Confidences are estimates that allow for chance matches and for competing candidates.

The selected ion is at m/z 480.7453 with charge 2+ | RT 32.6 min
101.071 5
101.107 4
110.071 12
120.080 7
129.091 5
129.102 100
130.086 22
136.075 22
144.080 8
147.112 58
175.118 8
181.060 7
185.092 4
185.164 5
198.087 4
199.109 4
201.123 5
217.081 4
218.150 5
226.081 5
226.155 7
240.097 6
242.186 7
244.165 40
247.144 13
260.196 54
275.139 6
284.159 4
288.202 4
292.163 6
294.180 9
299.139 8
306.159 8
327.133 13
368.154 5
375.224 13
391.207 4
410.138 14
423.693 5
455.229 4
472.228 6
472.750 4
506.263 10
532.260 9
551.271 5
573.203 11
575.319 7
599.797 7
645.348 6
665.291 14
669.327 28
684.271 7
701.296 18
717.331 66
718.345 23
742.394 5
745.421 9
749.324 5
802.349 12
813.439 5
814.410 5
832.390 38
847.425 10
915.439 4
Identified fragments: 147.112 -> y1 | 260.196 -> y2 | 375.224 -> y3 | 506.263 -> y4 | 669.327 -> y5 | 832.390 -> y6 | 292.163 -> b2 | 455.229 -> b3 | 701.296 -> b5 | 129.102 -> y1-H2O | 130.086 -> y1-NH3 | 242.186 -> y2-H2O | 275.139 -> b2-NH3 | 684.271 -> b5-NH3 | 101.107 -> a1 | 472.228 -> precursor-NH3++ | 410.138 -> internal YMD | 573.203 -> internal YYMD | 136.075 -> immonium Y
Candidate peptides: {"KYYMDLK": "99%"}
Elemental formula: C45H69N9O12S
Calculated mass: 959.4786 Da
Precursor error: -2.7 ppm
Share of listed intensity explained: 51%
Bonds covered: 6 of 6
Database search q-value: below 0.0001
Source protein: Transcriptional activator protein Pur-alpha (PURA, Q00577)
Location: 154-160
Measured neutral mass: 959.476 Da
Order not shown by the fragments: none

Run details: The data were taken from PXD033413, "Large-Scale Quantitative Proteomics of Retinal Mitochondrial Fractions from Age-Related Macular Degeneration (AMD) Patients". The sample originates from Homo sapiens. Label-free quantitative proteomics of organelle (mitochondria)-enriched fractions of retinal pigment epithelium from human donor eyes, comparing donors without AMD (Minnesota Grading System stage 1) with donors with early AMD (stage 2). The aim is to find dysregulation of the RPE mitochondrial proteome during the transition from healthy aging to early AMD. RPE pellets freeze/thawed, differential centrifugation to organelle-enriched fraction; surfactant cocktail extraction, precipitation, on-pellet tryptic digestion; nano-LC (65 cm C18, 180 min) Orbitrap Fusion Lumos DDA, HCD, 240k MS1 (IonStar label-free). Sample details: material: retinal pigment epithelium, organelle-enriched fraction; clinical group: early AMD (Minnesota Grading System stage 2). Protein digestion was performed with trypsin. Acquisition instrument: Orbitrap Fusion Lumos.